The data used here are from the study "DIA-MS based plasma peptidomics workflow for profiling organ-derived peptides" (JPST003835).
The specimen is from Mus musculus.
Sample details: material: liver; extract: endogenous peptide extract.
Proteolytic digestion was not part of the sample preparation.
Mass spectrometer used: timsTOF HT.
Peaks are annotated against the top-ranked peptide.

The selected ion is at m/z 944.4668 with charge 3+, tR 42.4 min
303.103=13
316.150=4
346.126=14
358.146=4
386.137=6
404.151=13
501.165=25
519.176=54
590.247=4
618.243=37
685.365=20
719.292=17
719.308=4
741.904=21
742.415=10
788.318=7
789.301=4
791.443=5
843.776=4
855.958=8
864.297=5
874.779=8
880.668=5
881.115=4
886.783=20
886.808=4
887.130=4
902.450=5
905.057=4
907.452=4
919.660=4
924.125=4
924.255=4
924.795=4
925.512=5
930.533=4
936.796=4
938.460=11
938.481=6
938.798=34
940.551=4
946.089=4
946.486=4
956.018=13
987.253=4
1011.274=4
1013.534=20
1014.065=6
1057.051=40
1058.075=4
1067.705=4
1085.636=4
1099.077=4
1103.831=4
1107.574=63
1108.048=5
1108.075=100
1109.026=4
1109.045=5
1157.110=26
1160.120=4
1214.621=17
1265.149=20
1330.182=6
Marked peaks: 685.365 y11(2+), 741.904 y12(2+), 791.443 y13(2+), 855.958 y14(2+), 956.018 y16(2+), 1013.534 y17(2+), 1057.051 y18(2+), 1107.574 y19(2+), 1157.110 y20(2+), 1214.621 y21(2+), 1265.149 y22(2+), 886.783 y23(3+), 303.103 b2, 404.151 b3, 519.176 b4, 618.243 b5, 719.292 b6, 386.137 b3-H2O, 501.165 b4-H2O, 788.318 b7-H2O, 590.247 a5, 938.460 p-H2O(3+), 316.150 TDV internal, 346.126 ETD internal, 938.798 p-H2O(3+) isotope, 1108.075 y19(2+) isotope
Candidate: [+42.0106]-METDVTSDTVEVLPQHKFDLRSLE
Certainty: 0.90
Elemental formula: C122H195N31O44S; Theoretical neutral mass: 2830.3695 Da; Bonds covered: 12 of 23; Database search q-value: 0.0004; Protein match: Acyl-CoA dehydrogenase family member 11 (Acad11, Q80XL6); Location: 1-24; Taxon: Mus musculus; Order not shown by the fragments: T9-V10, P14-E24